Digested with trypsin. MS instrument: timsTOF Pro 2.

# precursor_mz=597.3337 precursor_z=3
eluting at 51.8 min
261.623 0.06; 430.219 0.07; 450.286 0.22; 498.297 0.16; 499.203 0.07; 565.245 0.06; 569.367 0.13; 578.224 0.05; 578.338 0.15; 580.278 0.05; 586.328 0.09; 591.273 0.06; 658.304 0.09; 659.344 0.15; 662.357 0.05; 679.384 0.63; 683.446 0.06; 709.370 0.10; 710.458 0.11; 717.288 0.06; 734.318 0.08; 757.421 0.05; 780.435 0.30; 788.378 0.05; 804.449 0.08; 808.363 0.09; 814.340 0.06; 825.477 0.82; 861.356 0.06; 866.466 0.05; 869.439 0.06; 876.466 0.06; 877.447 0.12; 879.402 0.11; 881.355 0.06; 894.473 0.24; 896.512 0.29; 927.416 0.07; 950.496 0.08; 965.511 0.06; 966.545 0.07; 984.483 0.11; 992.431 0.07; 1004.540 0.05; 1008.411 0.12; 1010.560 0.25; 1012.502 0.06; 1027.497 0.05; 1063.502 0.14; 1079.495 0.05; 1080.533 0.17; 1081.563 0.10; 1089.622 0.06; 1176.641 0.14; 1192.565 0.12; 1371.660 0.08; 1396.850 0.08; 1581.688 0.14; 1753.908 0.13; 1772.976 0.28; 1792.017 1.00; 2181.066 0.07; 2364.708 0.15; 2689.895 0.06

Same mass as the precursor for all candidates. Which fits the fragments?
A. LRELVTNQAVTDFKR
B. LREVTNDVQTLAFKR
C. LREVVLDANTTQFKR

Choice C, LREVVLDANTTQFKR.

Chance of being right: 99%
Identified fragments: 450.286 is y3, 578.338 is y4, 679.384 is y5, 780.435 is y6, 894.473 is y7, 965.511 is y8, 1080.533 is y9, 498.297 is b4, 710.458 is b6, 825.477 is b7, 896.512 is b8, 1010.560 is b9, 662.357 is y5-NH3, 876.466 is y7-H2O, 877.447 is y7-NH3, 1063.502 is y9-NH3